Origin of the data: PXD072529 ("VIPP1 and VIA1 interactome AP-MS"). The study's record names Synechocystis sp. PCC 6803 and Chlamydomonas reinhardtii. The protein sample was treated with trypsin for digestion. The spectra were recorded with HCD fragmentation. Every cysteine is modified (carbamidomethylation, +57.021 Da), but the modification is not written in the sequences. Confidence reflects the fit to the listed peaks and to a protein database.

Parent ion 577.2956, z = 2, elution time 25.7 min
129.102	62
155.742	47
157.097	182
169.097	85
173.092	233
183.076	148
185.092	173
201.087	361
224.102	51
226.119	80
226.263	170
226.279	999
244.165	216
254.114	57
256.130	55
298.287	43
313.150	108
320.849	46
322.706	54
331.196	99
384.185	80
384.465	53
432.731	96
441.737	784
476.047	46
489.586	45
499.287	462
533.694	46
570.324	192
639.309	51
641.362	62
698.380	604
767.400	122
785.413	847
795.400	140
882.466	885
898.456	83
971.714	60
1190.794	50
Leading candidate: EAAPSGAAPASPK
Reliability: 99%
Chemical formula: C49H80N14O18; Theoretical neutral mass: 1152.5775 Da; Mass error: -0.7 ppm; Explained intensity: 74%; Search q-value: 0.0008; Peptide ends: one end was not made by the enzyme
Interpreted peaks:
y2	244.165
y3	331.196
y5	499.287
y6	570.324
y7	641.362
y8	698.380
y9	785.413
y10	882.466
y10++	441.737
b2	201.087
y1-H2O	129.102
y9-H2O	767.400
y10-H2O++	432.731
b2-H2O	183.076
b3-H2O	254.114
a2	173.092
internal PS-CO	157.097
internal AP	169.097
internal PS	185.092
internal APS	256.130
internal APSG	313.150
internal PSGAA	384.185